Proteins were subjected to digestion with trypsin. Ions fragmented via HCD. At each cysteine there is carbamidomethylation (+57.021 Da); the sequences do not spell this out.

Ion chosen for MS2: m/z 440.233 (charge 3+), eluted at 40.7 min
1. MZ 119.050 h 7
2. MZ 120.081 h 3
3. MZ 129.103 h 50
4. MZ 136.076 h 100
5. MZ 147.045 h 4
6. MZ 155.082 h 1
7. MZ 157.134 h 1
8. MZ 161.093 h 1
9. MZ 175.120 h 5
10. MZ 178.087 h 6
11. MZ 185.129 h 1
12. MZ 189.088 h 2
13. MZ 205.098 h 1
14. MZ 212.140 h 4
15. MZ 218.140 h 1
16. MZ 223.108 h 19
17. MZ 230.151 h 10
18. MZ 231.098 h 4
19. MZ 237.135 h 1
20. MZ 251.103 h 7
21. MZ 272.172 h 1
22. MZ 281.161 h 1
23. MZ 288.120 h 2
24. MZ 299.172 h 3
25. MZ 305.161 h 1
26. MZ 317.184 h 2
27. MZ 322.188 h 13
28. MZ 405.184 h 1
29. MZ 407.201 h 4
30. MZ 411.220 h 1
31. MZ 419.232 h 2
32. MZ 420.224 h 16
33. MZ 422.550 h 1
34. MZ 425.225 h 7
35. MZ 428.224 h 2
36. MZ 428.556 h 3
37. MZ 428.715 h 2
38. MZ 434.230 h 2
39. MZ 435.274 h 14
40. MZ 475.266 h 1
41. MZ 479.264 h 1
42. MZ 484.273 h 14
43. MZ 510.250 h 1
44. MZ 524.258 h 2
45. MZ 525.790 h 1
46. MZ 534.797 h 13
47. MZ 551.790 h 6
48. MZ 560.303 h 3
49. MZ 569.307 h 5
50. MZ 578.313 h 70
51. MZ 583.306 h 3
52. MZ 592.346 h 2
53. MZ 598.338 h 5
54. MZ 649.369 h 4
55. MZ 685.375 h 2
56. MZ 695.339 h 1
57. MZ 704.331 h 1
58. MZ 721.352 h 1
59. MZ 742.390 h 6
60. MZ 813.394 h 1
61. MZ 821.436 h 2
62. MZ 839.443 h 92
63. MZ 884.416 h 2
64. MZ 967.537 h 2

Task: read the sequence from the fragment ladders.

Precursor m/z = 440.233, charge = 3+, neutral mass = 1317.677 Da.

Here is the y series, read from the C-terminus and starting from water plus a proton (19.018):
y1 175.120: +156.102 = R
y2 322.188: +147.068 = F
y3 435.274: +113.086 = L/I
y4 598.338: +163.064 = Y
y5 685.375: +87.037 = S
y6 742.390: +57.015 = G
y7 839.443: +97.053 = P
y8 967.537: +128.094 = K
How far from the last y ion to MH+? 351.15 = unidentified residues

b-ion series, N-terminus onward, starting at 1.007 (a proton):
b2 251.103: +250.096 = possibly S + Y
b? 721.352: +470.249 = unidentified residues
b? 884.416: +163.064 = Y
Beyond the last b ion, up to the whole peptide (MH+, less water): 416.26 = unidentified residues

Joining the ladders at b 251.103 and y 967.537: 101.05 = T

Partial sequence: [gap 250.096]TKPGSYLFR. Leu and Ile weigh the same, so both are written L.

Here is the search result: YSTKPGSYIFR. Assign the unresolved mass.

The gap of 250.096 is YS, calculated 250.095.
Calculated mass 1317.672 Da; observed 1317.677 Da.

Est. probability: 99%
Peak labels: imm F (120.081), imm Y (136.076), PG internal (155.082), ST-CO internal (161.093), y1 (175.120), ST internal (189.088), TK-H2O internal (212.140), y3++ (218.140), a2 (223.108), TK internal (230.151), b2 (251.103), STK-H2O internal (299.172), y2-NH3 (305.161), STK internal (317.184), y2 (322.188), y7-H2O++ (411.220), y7++ (420.224), precursor-H2O+++ (434.230), y3 (435.274), y8-H2O++ (475.266), y8++ (484.273), y9-H2O++ (525.790), y9++ (534.797), y10-H2O++ (569.307), y10++ (578.313), y4 (598.338), y5 (685.375), b7-NH3 (704.331), b7 (721.352), y6 (742.390), y7-H2O (821.436), y7 (839.443), b8 (884.416), y8 (967.537)